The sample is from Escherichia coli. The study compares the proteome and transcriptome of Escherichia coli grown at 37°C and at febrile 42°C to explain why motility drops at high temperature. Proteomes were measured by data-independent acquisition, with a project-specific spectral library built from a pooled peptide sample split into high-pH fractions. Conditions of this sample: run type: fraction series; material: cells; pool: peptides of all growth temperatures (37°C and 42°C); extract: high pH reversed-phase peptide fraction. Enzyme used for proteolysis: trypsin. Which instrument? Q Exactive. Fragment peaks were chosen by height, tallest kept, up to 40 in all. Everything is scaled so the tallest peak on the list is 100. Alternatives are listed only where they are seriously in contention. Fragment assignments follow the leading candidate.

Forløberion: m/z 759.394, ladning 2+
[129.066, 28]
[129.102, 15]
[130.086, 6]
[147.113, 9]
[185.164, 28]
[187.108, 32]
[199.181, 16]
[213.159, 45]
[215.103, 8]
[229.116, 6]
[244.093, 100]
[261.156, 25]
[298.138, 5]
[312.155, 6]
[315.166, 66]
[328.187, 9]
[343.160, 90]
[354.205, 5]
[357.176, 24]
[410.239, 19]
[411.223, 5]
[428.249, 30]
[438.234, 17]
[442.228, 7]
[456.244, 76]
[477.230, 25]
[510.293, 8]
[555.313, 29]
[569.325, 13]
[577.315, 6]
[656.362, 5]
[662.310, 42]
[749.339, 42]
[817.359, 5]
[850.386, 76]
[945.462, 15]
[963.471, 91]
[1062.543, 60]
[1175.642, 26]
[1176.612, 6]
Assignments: 244.09 = b3, 963.47 = y9, 343.16 = b4, 456.24 = b5, 850.39 = y8, 315.17 = a4, 1062.54 = y10, 213.16 = int(VL), 662.31 = y6, 749.34 = y7, 187.11 = int(DV-CO), 428.25 = a5, 555.31 = b6, 185.16 = int(VL-CO), 129.07 = b2, 477.23 = y4, 261.16 = y2, 438.23 = b5-H2O, 129.10 = y1-H2O, 945.46 = y9-H2O, 328.19 = int(DVL), 147.11 = y1, 215.10 = int(DV), 130.09 = y1-NH3
Leading candidate: GADVLVLTSGQTDNK, near certain, 99%
Modified residues: none
Chemical formula: C63H108N18O25
Monoisotopic mass: 1516.7733 Da
Explained intensity: 86%
Bonds covered: 11 of 14
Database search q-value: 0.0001
Source protein: Uncharacterized protein YahO (yahO, P75694)
Position in protein: 66-80
Precursor neutral mass: 1516.773 Da